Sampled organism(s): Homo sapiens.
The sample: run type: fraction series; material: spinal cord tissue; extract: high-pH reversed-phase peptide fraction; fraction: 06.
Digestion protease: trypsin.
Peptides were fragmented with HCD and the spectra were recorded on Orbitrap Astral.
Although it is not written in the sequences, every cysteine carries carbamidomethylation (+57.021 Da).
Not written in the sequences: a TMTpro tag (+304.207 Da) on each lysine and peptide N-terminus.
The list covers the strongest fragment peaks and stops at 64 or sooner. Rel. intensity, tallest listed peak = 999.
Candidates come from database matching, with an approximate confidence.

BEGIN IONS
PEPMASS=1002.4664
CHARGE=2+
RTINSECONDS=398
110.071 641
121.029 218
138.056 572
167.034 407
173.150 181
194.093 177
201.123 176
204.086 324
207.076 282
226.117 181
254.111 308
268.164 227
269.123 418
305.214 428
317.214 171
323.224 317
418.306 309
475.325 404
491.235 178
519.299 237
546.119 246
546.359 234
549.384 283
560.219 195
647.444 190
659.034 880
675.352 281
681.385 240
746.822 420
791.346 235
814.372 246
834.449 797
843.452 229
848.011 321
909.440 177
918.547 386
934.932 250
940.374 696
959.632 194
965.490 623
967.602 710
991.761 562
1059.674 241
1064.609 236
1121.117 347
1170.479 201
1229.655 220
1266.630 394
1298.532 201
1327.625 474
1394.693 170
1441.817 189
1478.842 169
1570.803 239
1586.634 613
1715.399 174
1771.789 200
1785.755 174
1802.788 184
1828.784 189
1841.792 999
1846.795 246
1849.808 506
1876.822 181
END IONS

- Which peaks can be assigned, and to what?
  b5: 834.45
y8: 940.37
b6: 965.49
y14: 1586.63
intact tag: 305.21
b2: 475.33
b1: 418.31
b3: 546.36
y11: 1298.53
y10: 1170.48
y4: 491.24

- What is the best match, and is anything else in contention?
  LGACQMVMCGTGMQR - 0.99